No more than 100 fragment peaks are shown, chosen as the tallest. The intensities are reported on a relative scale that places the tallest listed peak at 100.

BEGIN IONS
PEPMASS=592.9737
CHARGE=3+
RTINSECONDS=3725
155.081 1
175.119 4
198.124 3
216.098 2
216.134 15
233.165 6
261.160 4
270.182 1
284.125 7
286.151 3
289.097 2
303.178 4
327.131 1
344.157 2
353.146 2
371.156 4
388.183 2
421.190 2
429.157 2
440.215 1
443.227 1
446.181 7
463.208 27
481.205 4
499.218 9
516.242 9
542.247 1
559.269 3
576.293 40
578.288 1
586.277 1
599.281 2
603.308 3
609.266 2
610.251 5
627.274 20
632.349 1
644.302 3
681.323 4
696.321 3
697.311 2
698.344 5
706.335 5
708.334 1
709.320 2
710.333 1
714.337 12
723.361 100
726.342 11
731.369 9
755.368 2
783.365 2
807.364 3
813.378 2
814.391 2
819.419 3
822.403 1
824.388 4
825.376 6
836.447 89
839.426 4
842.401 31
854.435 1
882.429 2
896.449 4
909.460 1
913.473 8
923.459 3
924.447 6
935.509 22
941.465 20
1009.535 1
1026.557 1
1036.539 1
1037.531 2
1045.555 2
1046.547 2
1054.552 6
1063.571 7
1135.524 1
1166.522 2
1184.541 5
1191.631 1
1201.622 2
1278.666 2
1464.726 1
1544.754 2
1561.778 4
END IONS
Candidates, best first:
* SKPGESQQVLFLC[Carbamidomethyl]QR, 0.99
Molecular formula: C76H125N23O24S | Mass error: +0.2 ppm | Share of listed intensity explained: 82% | Bond coverage: 12 of 14 | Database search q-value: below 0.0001 | Measured neutral mass: 1775.899 Da | Order not fixed by the main ion series: S1-K2, G4-E5
Peaks accounted for: int. PG at 155.081; y1 at 175.119; b2-H2O at 198.124; int. SQ at 216.098; b2 at 216.134; int. LF-CO at 233.165; int. LF at 261.160; int. PGE at 284.125; y2-NH3 at 286.151; int. C[Carbamidomethyl]Q at 289.097; y2 at 303.178; int. SQQ at 344.157; int. PGES at 371.156; int. FLC[Carbamidomethyl] at 421.190; int. SQQV at 443.227; y3-NH3 at 446.181; y3 at 463.208; int. PGESQ at 499.218; y4-NH3 at 559.269; y4 at 576.293; b6 at 586.277; int. PGESQQ at 627.274; b7-NH3 at 697.311; y5-NH3 at 706.335; b7 at 714.337; y5 at 723.361; y6-NH3 at 819.419; b8-H2O at 824.388; b8-NH3 at 825.376; y6 at 836.447; b8 at 842.401; a9 at 913.473; b9-H2O at 923.459; b9-NH3 at 924.447; y7 at 935.509; b9 at 941.465; a10 at 1026.557; b10-H2O at 1036.539; b10-NH3 at 1037.531; y8-NH3 at 1046.547; b10 at 1054.552; y8 at 1063.571; y9 at 1191.631; b11 at 1201.622; y10 at 1278.666; y12 at 1464.726; y13-NH3 at 1544.754; y13 at 1561.778

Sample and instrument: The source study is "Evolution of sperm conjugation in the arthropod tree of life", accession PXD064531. Experimental condition: organism: Cuerna striata; material: spermatostyles (pooled from several males); extract: SDS-PAGE gel slice, in-gel tryptic digest; fraction: gel slice 4. Proteolysis: trypsin. The peptides were measured on Orbitrap Fusion Lumos.